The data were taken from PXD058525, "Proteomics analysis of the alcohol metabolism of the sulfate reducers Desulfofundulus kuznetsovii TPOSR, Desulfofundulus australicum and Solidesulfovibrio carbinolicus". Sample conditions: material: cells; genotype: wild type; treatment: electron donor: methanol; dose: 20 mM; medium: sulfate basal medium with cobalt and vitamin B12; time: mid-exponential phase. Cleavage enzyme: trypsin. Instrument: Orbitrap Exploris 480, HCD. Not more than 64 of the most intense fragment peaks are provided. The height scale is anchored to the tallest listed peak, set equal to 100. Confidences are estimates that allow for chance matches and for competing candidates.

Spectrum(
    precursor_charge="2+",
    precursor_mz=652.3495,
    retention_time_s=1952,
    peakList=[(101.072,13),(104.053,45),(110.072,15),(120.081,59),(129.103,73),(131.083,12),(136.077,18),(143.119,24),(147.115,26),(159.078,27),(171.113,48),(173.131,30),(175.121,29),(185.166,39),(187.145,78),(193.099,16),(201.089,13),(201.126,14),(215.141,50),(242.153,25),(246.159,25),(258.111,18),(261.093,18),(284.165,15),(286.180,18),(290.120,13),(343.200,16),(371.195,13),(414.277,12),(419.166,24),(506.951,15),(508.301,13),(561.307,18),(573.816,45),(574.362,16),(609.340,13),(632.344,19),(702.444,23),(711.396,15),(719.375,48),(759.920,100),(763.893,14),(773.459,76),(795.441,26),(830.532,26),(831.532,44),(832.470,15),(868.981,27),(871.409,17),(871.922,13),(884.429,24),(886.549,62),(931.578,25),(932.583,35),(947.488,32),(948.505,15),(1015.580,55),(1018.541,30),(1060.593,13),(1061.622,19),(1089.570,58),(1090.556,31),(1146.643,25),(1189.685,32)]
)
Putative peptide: TLAADLSASLDAR
Conf.: 0.99
Theoretical neutral mass: 1302.6779 Da | Error: +5.0 ppm | Intensity explained: 23% | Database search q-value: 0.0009 | Source protein: Uncharacterized protein (C3Y92_19130, A0A4P6HUQ9) | Measured neutral mass: 1302.684 Da | Order taken from the database: T1-L2, S9-D11
Peak identities: a2 at 187.145, y11 at 1089.570, b2 at 215.141, y7 at 719.375, y9 at 947.488, y1 at 175.121, y2 at 246.159, y6 at 632.344, b3 at 286.180, internal AAD at 258.111, y5 at 561.307, y8 at 832.470, internal LAAD at 371.195